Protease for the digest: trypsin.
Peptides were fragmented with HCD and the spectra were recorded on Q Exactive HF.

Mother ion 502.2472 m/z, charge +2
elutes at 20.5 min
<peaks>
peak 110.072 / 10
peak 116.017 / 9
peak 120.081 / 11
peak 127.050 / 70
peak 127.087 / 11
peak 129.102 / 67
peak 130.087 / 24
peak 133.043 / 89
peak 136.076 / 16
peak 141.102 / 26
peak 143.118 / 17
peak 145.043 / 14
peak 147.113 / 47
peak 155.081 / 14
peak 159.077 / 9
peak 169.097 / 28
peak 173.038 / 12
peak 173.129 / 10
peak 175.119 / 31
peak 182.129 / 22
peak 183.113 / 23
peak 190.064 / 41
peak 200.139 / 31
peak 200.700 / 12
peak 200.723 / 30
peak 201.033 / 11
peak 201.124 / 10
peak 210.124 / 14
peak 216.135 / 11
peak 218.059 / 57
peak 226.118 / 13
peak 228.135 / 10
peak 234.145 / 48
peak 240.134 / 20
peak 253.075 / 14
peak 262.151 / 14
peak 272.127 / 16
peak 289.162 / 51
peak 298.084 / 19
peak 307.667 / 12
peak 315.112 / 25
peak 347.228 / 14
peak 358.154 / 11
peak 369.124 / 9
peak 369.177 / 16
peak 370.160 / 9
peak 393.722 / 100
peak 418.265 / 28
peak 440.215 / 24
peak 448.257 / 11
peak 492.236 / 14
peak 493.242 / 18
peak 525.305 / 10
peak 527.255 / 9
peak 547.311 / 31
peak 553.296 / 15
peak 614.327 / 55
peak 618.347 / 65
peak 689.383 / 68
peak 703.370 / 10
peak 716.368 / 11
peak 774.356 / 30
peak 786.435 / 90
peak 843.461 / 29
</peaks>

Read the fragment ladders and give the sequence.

Neutral precursor mass: 1002.480 Da, from m/z 502.2472 at charge 2+.

Here is the y series, read from the C-terminus and starting from water plus a proton (19.018):
y1 147.113: +128.095 = K
y2 234.145: +87.032 = S
y3 347.228: +113.083 = L/I
y4 418.265: +71.037 = A
y5 547.311: +129.046 = E
y6 618.347: +71.036 = A
y7 689.383: +71.036 = A
y8 786.435: +97.052 = P
y9 843.461: +57.026 = G
End of the y ladder to MH+: 160.03 = C(+57.02)

b series, N-terminal residue first, counted from a proton (1.007):
b2 218.059: +217.052 = perhaps C(+57.02) + G (order unknown)
b3 315.112: +97.053 = P

The peptide that matches is C[Carbamidomethyl]GPAAEALSK, with a calculated mass of 1002.480 Da. These steps cannot tell L from I.

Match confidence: confident
Labelled peaks: [(147.113, "y1 +K"), (234.145, "y2 +S"), (347.228, "y3 +L"), (418.265, "y4 +A"), (547.311, "y5 +E"), (618.347, "y6 +A"), (689.383, "y7 +A"), (786.435, "y8 +P"), (393.722, "y8²⁺"), (843.461, "y9 +G"), (218.059, "b2 +C[Carbamidomethyl]G"), (315.112, "b3 +P"), (129.102, "y1-H2O"), (130.087, "y1-NH3"), (216.135, "y2-H2O"), (133.043, "a1"), (190.064, "a2"), (493.242, "precursor-H2O²⁺"), (127.087, "GP-CO internal"), (141.102, "PA-CO internal"), (155.081, "GP internal"), (169.097, "PA internal"), (173.129, "LS-CO internal"), (183.113, "LS-H2O internal"), (201.124, "LS internal"), (226.118, "GPA internal"), (240.134, "PAA internal"), (369.177, "PAAE internal"), (440.215, "PAAEA internal"), (553.296, "PAAEAL internal")]